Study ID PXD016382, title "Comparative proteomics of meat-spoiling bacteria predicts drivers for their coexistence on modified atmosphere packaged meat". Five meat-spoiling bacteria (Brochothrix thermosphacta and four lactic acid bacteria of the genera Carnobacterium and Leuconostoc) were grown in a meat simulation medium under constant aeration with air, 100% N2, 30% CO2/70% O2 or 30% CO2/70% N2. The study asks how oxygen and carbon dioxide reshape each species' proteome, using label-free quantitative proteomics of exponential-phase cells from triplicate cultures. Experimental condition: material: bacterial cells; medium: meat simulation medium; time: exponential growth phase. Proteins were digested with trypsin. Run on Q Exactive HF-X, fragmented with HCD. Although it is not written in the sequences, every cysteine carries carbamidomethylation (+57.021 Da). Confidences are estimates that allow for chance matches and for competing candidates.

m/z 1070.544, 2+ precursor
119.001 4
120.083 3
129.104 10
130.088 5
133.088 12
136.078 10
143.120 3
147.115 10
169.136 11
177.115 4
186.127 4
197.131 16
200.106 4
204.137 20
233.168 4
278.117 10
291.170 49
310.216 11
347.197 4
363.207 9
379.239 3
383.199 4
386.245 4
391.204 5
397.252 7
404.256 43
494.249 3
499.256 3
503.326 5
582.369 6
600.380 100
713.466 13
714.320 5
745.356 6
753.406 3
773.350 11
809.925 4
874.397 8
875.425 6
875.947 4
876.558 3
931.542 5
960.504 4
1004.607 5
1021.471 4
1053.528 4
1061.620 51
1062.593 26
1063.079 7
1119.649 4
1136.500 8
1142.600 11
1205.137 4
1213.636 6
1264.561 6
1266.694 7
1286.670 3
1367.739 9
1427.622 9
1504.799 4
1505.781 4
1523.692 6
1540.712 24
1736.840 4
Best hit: GYGIMNHTFDQYLPVLSGK 0.99
Modified residues: none
Molecular formula: C98H146N24O28S
Theoretical neutral mass: 2139.0459 Da
Matched intensity: 71%
Backbone bonds with an ion: 17 of 18
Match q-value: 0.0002
From protein: Large ribosomal subunit assembly factor BipA (typA, A0A2R8A0V0)
Position in protein: 465-483
Precursor neutral mass: 2139.073 Da
Peaks accounted for:
Imm-F 120.083
y1-H2O 129.104
y1-NH3 130.088
Imm-Y 136.078
y1 147.115
internal PV-CO 169.136
y2-H2O 186.127
internal PV 197.131
y2 204.137
b3 278.117
y3 291.170
internal LPV 310.216
a4 363.207
y4-H2O 386.245
b4 391.204
internal PVLS 397.252
y4 404.256
y5 503.326
y6-H2O 582.369
y6 600.380
y7 713.466
b12^2 714.320
a7 745.356
b7 773.350
y14^2 809.925
b8 874.397
y17^2 960.504
b9 1021.471
b10 1136.500
b11 1264.561
y11 1266.694
y12 1367.739
b12 1427.622
y13 1504.799
b13-NH3 1523.692
b13 1540.712
b15 1736.840